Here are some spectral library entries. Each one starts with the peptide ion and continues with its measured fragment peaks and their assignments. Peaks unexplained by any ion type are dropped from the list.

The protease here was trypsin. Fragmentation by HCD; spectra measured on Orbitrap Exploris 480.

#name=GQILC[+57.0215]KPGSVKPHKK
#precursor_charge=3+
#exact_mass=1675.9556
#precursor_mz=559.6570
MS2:
129.102; 100 y1-H2O,
130.087; 15 y1-NH3,
147.113; 40 y1,
169.061; 25 b2-NH3,
186.087; 72 b2,
299.172; 13 b3,
509.320; 10 y4,
553.347; 7 y10^2,
633.363; 14 b12^2,
689.901; 27 y12^2,
746.447; 25 y13^2,
977.591; 40 y9
Confidence: 0.99

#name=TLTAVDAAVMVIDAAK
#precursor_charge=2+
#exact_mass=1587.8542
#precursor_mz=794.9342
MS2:
129.102; 9 y1-H2O,
145.097; 8 internal TA-CO,
147.113; 13 y1,
173.092; 22 internal TA,
187.144; 76 a2,
201.124; 7 y2-NH3,
215.139; 57 b2,
272.160; 11 y3-NH3,
286.139; 6 internal AVD,
298.177; 38 b3-H2O,
316.188; 24 b3,
357.179; 7 internal AVDA,
369.214; 44 b4-H2O,
385.246; 12 internal LTAV,
404.212; 15 y4,
468.280; 11 b5-H2O,
486.292; 7 b5,
517.299; 14 y5,
601.314; 7 b6,
654.347; 8 b7-H2O,
725.382; 7 b8-H2O,
747.409; 36 y7,
846.474; 40 y8,
917.513; 40 y9,
988.553; 32 y10,
1103.578; 100 y11,
1202.648; 44 y12,
1273.683; 28 y13,
1374.729; 37 y14
Confidence: 0.99

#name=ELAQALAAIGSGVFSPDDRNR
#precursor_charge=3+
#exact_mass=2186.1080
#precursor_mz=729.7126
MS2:
101.071; 22 Imm-Q,
120.081; 23 Imm-F,
175.119; 23 y1,
185.128; 15 internal LA,
200.103; 36 internal AQ,
215.139; 68 a2,
243.133; 39 b2,
271.140; 24 internal AQA,
296.161; 15 b3-H2O,
313.186; 23 internal LAQ,
314.168; 16 b3,
424.217; 23 b4-H2O,
495.256; 31 b5-H2O,
653.809; 29 y12^2,
710.350; 25 y13^2,
745.872; 49 y14^2,
781.389; 100 y15^2,
837.932; 72 y16^2,
873.450; 89 y17^2,
937.481; 35 y18^2,
972.998; 42 y19^2
Confidence: 0.99